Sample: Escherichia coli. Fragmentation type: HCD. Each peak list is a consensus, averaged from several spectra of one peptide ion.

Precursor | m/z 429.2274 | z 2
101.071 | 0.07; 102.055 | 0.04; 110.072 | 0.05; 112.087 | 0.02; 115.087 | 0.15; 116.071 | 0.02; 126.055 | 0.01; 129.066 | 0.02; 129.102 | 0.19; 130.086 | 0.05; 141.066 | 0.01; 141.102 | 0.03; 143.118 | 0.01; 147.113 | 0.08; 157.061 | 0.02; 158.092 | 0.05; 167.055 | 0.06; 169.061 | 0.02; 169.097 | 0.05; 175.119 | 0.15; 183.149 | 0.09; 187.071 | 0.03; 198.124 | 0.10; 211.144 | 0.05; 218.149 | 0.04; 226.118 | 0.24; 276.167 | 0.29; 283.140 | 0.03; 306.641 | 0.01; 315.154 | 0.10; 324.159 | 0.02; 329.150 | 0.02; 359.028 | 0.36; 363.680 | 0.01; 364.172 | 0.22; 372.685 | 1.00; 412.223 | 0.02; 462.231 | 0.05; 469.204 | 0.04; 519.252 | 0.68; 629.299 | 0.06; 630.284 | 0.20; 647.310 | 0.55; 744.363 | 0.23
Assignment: IPQGGETR
Posterior probability: 99%
Chemical formula: C35H60N12O13
Calculated mass: 856.4403 Da
Explained intensity: 78%
Protein's organism: Escherichia coli
Fragment ions:
imm. Q: 101.071
imm. E: 102.055
imm. R-17: 112.087
y1-17: 158.092
internal GE-18: 169.061
y1: 175.119
a2: 183.149
internal GE: 187.071
internal PQ-28: 198.124
b2: 211.144
internal PQ: 226.118
y2: 276.167
internal PQG: 283.140
y6-18^2: 315.154
y6^2: 324.159
y7-18^2: 363.680
y7-17^2: 364.172
y7^2: 372.685
y4: 462.231
internal PQGGE: 469.204
y5: 519.252
y6-18: 629.299
y6-17: 630.284
y6: 647.310
y7: 744.363